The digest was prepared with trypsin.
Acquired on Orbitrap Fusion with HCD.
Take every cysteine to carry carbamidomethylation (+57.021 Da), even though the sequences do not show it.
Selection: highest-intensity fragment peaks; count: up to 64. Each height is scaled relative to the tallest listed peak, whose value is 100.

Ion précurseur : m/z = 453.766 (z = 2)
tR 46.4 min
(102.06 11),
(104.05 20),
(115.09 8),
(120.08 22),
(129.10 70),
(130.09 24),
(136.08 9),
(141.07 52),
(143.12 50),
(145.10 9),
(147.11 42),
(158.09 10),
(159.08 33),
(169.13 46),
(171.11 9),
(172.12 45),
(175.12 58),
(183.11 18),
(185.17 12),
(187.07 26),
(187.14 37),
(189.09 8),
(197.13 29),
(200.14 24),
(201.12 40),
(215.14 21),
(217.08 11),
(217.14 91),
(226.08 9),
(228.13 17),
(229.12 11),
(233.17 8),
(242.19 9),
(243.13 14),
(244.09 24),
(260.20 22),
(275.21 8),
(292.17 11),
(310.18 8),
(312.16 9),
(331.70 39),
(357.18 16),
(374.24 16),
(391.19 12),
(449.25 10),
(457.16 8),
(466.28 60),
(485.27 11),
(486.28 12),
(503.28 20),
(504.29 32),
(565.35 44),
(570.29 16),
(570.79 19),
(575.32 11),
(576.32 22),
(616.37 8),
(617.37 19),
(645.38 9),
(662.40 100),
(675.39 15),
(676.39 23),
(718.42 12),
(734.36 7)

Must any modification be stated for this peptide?
No modification to report.

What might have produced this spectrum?
MLPVYKR
ID confidence: strong

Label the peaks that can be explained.
ion	m/z
y5	662.40
a2	217.14
y3	466.28
y1	175.12
y4	565.35
y5^2+	331.70
Imm-M	104.05
y1-NH3	158.09
y3-NH3	449.25
Imm-Y	136.08
y5-NH3	645.38

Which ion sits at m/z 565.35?
You are looking at y4 at m/z 565.35, which corresponds to the last 4 residues (VYKR), charge 1+.